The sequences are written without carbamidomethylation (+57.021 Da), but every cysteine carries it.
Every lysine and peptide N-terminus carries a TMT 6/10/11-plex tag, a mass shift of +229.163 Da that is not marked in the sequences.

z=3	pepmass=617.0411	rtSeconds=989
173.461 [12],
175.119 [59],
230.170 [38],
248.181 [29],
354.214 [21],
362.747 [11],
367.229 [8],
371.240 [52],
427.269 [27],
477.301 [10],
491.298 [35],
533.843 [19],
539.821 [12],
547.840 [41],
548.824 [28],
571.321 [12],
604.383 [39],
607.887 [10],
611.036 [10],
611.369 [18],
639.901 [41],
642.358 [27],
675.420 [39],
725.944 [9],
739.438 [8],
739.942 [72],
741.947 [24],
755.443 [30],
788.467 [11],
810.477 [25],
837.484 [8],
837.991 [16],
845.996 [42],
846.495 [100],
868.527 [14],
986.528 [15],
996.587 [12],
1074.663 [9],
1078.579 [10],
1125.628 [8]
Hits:
- HKEQLLAAEPVR, 99%
PTMs: only the fixed ones
Molecular formula: C77[13C]8H143N21[15N]2O22
Calculated monoisotopic mass: 1848.0987 Da
Error: +1.5 ppm
Share of listed intensity explained: 64%
Taxon: Homo sapiens
Observed mass: 1848.101 Da
Order taken from the database: none
Fragment ions:
175.119	y1
230.170	whole tag
354.214	y3-NH3
362.747	b2(2+)
367.229	b1
371.240	y3
427.269	b3(2+)
491.298	b4(2+)
547.840	b5(2+)
571.321	y5
604.383	b6(2+)
611.036	parent-H2O(3+)
611.369	parent-NH3(3+)
639.901	b7(2+)
642.358	y6
675.420	b8(2+)
739.942	b9(2+)
741.947	y11(2+)
755.443	y7
788.467	b10(2+)
868.527	y8
996.587	y9
1125.628	y10

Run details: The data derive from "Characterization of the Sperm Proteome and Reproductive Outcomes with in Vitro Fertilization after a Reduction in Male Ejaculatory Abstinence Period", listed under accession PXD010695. The sample derives from Homo sapiens. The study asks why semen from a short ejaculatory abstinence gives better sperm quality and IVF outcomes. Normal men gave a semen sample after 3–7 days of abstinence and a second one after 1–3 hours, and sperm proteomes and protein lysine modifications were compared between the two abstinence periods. Recorded for this sample: material: sperm from semen; clinical group: normal. The peptides come from proteins digested with trypsin. Precursors were fragmented using HCD; instrument: Orbitrap Fusion.